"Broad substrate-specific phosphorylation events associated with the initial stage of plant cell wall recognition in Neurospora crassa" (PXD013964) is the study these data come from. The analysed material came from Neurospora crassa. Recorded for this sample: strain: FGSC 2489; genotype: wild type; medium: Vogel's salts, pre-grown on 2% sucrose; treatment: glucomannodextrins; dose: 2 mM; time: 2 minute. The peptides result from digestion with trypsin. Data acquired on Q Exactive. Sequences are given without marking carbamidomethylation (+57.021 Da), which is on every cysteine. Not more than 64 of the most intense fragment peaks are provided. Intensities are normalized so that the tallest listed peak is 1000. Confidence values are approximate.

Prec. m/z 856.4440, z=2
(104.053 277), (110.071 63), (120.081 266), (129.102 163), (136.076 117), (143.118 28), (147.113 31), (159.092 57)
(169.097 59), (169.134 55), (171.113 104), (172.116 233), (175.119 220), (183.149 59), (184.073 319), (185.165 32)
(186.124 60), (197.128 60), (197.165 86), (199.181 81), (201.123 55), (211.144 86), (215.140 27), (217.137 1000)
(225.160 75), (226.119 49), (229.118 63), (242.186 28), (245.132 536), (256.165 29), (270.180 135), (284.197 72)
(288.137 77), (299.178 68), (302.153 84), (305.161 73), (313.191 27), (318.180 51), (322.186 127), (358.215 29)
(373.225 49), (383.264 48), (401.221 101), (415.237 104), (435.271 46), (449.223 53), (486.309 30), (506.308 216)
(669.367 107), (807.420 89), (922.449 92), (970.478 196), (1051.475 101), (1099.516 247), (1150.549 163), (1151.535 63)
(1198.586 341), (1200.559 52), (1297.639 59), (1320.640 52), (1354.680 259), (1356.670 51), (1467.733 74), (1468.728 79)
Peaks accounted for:
175.12  y1
322.19  y2
435.27  y3
506.31  y4
669.37  y5
970.48  y7
1099.52  y8
1198.59  y9
1354.68  y11
245.13  b2
358.22  b3
415.24  b4
305.16  y2-17
217.14  a2
143.12  int(IG-28)
171.11  int(IG)
201.12  int(VE-28)
229.12  int(VE)
256.17  int(GVV)
270.18  int(IGV)
284.20  int(LIG)
383.26  int(LIGV)
104.05  imm(M)
120.08  imm(F)
136.08  imm(Y)
159.09  imm(W)
Putative IDs:
- MLIGVVEDWYALFR (almost certain, 99%)
Formula: C82H122N18O20S; Monoisotopic mass: 1710.8803 Da; Precursor mass error: -4.0 ppm; Intensity explained: 61%; Bond coverage: 11 of 13; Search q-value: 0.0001; Protein: S-adenosyl-L-methionine-dependent methyltransferase (NCU04910, Q7S3V7); Species: Neurospora crassa; Measured neutral mass: 1710.873 Da; Residues whose order the peaks leave open: M1-L2, D8-W9